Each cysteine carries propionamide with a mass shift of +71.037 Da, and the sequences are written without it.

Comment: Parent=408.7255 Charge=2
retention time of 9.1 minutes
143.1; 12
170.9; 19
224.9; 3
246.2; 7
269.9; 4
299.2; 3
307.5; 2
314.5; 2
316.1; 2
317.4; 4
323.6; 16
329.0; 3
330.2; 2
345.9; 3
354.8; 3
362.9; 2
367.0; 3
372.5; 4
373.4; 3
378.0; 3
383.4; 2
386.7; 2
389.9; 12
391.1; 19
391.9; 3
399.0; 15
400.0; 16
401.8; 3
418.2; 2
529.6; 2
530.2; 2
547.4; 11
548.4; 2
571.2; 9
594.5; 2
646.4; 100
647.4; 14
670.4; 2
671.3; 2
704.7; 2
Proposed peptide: AVVEGDVK [0.99]
Molecular formula: C35H61N9O13
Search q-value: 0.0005
Protein's organism: Eubacterium maltosivorans
Neutral mass: 815.436 Da
Stretches of unproven order: A1-V2, G5-D6
What each peak is:
143.1; 12 "a2"
170.9; 19 "b2"
224.9; 3 "unknown"
246.2; 7 "y2"
269.9; 4 "unknown"
299.2; 3 "unknown"
307.5; 2 "unknown"
314.5; 2 "unknown"
316.1; 2 "unknown"
317.4; 4 "unknown"
323.6; 16 "y6²⁺"
329.0; 3 "unknown"
330.2; 2 "unknown"
345.9; 3 "unknown"
354.8; 3 "unknown"
362.9; 2 "unknown"
367.0; 3 "unknown"
372.5; 4 "unknown"
373.4; 3 "unknown"
378.0; 3 "unknown"
383.4; 2 "unknown"
386.7; 2 "unknown"
389.9; 12 "unknown"
391.1; 19 "unknown"
391.9; 3 "unknown"
399.0; 15 "b4"
400.0; 16 "precursor-H2O²⁺"
401.8; 3 "unknown"
418.2; 2 "y4"
529.6; 2 "unknown"
530.2; 2 "unknown"
547.4; 11 "y5"
548.4; 2 "y5 iso1"
571.2; 9 "b6"
594.5; 2 "unknown"
646.4; 100 "y6"
647.4; 14 "y6 iso1"
670.4; 2 "b7"
671.3; 2 "unknown"
704.7; 2 "unknown"

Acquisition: Derived from Eubacterium maltosivorans. Enzymatic digestion was performed using trypsin. Fragmentation was carried out by CID, with LTQ Orbitrap as the instrument. Fragment masses are of low resolution, good to about 0.5 m/z.